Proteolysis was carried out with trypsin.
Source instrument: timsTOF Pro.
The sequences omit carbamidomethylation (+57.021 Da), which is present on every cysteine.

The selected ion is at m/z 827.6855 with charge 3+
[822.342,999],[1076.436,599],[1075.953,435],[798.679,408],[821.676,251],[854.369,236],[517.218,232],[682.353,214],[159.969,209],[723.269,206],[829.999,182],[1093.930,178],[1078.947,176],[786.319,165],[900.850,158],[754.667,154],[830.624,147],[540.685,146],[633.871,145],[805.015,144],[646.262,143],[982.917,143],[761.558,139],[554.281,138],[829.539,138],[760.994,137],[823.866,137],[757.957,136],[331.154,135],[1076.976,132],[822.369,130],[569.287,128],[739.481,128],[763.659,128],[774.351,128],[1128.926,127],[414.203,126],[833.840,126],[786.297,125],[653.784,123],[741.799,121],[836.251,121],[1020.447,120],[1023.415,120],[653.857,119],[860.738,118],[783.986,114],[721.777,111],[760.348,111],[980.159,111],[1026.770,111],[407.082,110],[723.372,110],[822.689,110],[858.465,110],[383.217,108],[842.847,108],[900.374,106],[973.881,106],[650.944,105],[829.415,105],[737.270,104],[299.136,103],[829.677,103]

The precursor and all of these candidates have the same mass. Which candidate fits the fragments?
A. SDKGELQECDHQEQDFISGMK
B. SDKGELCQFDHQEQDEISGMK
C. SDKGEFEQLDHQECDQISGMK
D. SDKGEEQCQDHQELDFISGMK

Answer: D, SDKGEEQCQDHQELDFISGMK.

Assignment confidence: 99%
Matched peaks:
y6	682.35
y13++	774.35
y14++	854.37
y16++	982.92
y18++	1075.95
y20+++	798.68
b3	331.15
b5	517.22
b6	646.26
b12++	721.78
b13++	786.30
b14++	842.85
b16++	973.88
b14-H2O++	833.84
b19-NH3++	1093.93
precursor-H2O+++	821.68